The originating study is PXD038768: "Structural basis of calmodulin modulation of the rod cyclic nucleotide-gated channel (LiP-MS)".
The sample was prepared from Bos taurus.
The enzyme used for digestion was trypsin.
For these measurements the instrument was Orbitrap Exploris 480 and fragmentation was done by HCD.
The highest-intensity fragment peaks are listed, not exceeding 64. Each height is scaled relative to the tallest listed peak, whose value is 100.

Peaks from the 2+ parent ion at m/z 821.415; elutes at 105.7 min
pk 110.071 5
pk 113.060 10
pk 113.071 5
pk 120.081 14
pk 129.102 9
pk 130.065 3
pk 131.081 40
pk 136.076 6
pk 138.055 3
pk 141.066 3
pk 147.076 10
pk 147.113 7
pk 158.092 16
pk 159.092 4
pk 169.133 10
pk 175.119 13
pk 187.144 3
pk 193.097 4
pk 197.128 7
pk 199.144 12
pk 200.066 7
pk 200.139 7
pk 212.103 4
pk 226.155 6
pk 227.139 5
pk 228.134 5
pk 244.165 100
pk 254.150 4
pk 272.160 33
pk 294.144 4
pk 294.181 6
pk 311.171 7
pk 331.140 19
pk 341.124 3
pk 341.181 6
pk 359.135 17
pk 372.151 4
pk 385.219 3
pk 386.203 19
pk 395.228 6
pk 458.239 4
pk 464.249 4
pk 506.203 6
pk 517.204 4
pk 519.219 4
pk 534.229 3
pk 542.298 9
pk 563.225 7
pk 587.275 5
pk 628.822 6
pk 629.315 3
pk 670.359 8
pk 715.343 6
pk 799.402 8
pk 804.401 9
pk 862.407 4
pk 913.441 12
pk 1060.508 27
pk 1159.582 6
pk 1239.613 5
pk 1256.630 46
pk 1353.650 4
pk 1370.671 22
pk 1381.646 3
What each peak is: 120.081 -> imm(F), 129.102 -> y1-H2O, 131.081 -> a1, 147.113 -> y1, 169.133 -> int(PV-CO), 197.128 -> int(PV), 200.139 -> int(LN-CO), 212.103 -> int(NP), 228.134 -> int(LN), 244.165 -> a2, 254.150 -> b2-H2O, 272.160 -> b2, 294.181 -> y2, 311.171 -> int(NPV), 372.151 -> int(NEQ), 386.203 -> b3, 395.228 -> y3, 458.239 -> int(NPVF), 519.219 -> int(FNEQ), 542.298 -> y4, 628.822 -> y10(2+), 670.359 -> y5, 715.343 -> int(PVFNEQ), 799.402 -> y6, 913.441 -> y7, 1060.508 -> y8, 1159.582 -> y9, 1239.613 -> y10-NH3, 1256.630 -> y10, 1353.650 -> y11-NH3, 1370.671 -> y11
Top candidate: (cam)-TLNPVFNEQFTFK
Match probability: 0.65
Close rivals: something else (prob. 0.35)
Measured neutral mass: 1640.815 Da